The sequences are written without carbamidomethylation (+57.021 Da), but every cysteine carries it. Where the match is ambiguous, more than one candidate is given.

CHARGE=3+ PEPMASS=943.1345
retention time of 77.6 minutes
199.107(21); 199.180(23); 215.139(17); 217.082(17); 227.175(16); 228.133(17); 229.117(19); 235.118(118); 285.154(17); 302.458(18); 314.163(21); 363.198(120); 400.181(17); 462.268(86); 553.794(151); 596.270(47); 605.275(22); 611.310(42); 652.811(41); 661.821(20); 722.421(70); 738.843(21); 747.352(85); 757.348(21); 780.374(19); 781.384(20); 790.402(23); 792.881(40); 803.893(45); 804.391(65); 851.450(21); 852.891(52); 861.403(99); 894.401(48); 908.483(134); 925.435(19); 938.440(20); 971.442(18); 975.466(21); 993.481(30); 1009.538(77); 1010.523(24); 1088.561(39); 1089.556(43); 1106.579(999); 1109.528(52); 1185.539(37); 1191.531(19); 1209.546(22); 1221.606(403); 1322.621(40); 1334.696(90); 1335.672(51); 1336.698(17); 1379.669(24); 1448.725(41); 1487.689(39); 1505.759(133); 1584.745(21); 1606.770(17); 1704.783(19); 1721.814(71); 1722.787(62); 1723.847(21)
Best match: HPPKDFGDVDTLGNLDPTGEFIVSTR
Est. probability: 99%
Mass error: -0.3 ppm
Backbone bonds with an ion: 15 of 25
Measured neutral mass: 2826.382 Da
Fragment matches:
199.107,int PT
215.139,int TL
217.082,int DT
228.133,int NL
229.117,int LD
235.118,b(2)+
285.154,int LGN
314.163,b(3)-H2O+
363.198,y(3)+
400.181,int GNLD
462.268,y(4)+
553.794,y(10)++
596.270,b(11)-H2O++
605.275,b(11)++
611.310,y(11)++
652.811,b(12)-H2O++
661.821,b(12)++
722.421,y(6)+
738.843,b(14)-NH3++
747.352,b(14)++
803.893,b(15)++
804.391,b(15)++ iso1
851.450,y(7)+
852.891,b(16)-NH3++
861.403,b(16)++
894.401,b(8)+
908.483,y(8)+
975.466,b(9)-H2O+
993.481,b(9)+
1009.538,y(9)+
1088.561,y(10)-H2O+
1089.556,y(10)-NH3+
1106.579,y(10)+
1191.531,b(11)-H2O+
1209.546,b(11)+
1221.606,y(11)+
1322.621,b(12)+
1334.696,y(12)+
1379.669,b(13)+
1448.725,y(13)+
1505.759,y(14)+
1606.770,b(15)+
1704.783,b(16)-NH3+
1721.814,b(16)+

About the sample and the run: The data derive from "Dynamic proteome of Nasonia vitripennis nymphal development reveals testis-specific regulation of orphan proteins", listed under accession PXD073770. The sample comes from Nasonia vitripennis. Enzymatic digestion was performed using trypsin. The mass spectrometer was Q Exactive HF.